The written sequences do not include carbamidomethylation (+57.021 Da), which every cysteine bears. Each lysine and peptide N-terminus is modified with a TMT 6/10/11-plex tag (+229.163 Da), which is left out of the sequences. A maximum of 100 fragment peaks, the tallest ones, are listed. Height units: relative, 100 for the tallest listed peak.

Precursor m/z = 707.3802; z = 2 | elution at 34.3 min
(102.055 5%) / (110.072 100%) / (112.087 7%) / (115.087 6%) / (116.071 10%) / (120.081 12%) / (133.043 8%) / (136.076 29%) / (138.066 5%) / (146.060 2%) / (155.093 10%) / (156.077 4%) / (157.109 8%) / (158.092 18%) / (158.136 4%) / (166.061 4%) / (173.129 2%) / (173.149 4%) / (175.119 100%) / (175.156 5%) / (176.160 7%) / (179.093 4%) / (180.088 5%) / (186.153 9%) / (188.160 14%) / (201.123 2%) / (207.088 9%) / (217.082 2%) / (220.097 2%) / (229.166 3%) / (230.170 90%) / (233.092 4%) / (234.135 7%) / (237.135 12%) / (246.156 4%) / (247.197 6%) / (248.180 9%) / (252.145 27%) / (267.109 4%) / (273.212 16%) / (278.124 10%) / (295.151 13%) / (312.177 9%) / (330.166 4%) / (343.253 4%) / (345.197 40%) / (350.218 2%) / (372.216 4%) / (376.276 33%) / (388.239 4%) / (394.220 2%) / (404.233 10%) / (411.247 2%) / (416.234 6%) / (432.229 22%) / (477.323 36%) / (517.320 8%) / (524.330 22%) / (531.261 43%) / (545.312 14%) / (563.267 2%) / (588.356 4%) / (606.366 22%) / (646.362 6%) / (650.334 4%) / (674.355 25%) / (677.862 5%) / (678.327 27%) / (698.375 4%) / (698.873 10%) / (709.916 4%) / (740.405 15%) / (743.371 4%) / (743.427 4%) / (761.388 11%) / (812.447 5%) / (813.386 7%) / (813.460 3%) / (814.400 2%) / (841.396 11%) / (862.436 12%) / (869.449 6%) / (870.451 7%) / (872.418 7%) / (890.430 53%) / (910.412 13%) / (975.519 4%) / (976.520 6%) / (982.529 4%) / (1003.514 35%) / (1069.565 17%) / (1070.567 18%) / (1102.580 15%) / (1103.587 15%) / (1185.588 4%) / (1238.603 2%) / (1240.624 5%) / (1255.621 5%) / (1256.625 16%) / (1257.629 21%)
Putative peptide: DSLESELVHR
ID confidence: 0.99
Elemental formula: C57[13C]4H101N16[15N]O21 | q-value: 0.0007 | Source protein: Transport and Golgi organization protein 1 homolog (Mia3, Q8BI84) | Residues: 536-545 | Organism: Mus musculus
Matched peaks: imm E at 102.055, imm H at 110.072, imm R-NH3 at 112.087, y1-H2O at 157.109, y1-NH3 at 158.092, internal SL-CO at 173.129, y1 at 175.119, internal SL at 201.123, internal ES at 217.082, whole tag at 230.170, internal VH at 237.135, y2-NH3 at 295.151, y2 at 312.177, internal SLE at 330.166, b1 at 345.197, internal LVH at 350.218, y3-NH3 at 394.220, a2 at 404.233, y3 at 411.247, b2 at 432.229, a3 at 517.320, y4 at 524.330, b3 at 545.312, a4 at 646.362, b4 at 674.355, p-H2O^2 at 698.375, p-NH3^2 at 698.873, y6 at 740.405, b5-H2O at 743.371, b5 at 761.388, a6 at 862.436, y7 at 869.449, b6-H2O at 872.418, b6 at 890.430, a7 at 975.519, y8 at 982.529, b7 at 1003.514, y9 at 1069.565, y9 isotope at 1070.567, b8 at 1102.580, b8 isotope at 1103.587

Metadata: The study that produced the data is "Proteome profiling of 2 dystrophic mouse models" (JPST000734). Biological source: Mus musculus. Experimental condition: strain: C57BL/6 background; material: tibialis anterior muscle; health: mixed: healthy and Duchenne muscular dystrophy models; multiplexed genotypes: wild type, mdx, mdx52 (3 mice each); fraction: IEF fraction 55. Proteins were subjected to digestion with trypsin. Mass spectrometer Q Exactive, fragmentation HCD.